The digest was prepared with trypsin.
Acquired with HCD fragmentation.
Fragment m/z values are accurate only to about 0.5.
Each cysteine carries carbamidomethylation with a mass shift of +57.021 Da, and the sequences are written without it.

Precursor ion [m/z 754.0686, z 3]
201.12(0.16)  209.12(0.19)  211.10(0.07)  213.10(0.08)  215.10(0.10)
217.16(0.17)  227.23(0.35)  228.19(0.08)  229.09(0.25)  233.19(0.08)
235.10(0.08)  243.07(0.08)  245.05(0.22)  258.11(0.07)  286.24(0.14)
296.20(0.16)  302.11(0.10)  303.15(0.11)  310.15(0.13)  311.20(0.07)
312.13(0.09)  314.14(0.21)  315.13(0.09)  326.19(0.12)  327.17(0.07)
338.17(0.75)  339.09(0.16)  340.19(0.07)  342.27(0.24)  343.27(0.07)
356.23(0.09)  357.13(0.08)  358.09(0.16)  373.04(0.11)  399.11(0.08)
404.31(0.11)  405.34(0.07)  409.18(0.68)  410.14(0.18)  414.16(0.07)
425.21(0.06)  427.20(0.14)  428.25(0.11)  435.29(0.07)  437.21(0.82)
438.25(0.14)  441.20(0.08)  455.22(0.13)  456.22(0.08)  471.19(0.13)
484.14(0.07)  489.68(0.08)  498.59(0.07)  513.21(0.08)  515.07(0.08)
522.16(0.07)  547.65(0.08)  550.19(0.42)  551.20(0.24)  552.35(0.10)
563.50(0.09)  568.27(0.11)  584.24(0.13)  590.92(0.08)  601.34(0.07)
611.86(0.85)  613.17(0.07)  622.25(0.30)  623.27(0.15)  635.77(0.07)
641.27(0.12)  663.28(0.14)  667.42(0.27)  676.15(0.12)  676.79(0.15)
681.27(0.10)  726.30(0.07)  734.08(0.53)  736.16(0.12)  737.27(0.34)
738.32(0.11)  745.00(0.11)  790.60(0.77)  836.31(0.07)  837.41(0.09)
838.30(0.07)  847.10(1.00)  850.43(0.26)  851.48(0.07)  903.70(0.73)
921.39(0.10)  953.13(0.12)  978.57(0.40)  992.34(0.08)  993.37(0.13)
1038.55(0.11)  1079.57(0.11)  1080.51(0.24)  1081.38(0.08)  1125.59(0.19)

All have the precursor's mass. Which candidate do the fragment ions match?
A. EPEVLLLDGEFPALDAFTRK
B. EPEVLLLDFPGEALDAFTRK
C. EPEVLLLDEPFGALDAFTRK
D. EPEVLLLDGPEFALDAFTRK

The answer is C. Matches among the b and y ions: 19 for A, 19 for B, 25 for C and 19 for D.

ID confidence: 99%
Peak assignments: {"303.15": "y2", "404.31": "y3", "622.25": "y5", "737.27": "y6", "850.43": "y7", "921.39": "y8", "978.57": "y9", "1125.59": "y10", "563.50": "y10(2+)", "611.86": "y11(2+)", "734.08": "y13(2+)", "790.60": "y14(2+)", "847.10": "y15(2+)", "903.70": "y16(2+)", "953.13": "y17(2+)", "635.77": "y17(3+)", "227.23": "b2", "356.23": "b3", "455.22": "b4", "681.27": "b6", "1038.55": "b9", "209.12": "b2-18", "338.17": "b3-18", "437.21": "b4-18", "550.19": "b5-18", "663.28": "b6-18", "568.27": "b5 or b10(2+)", "438.25": "b4-18 13C", "623.27": "y5 13C", "738.32": "y6 13C", "851.48": "y7 13C"}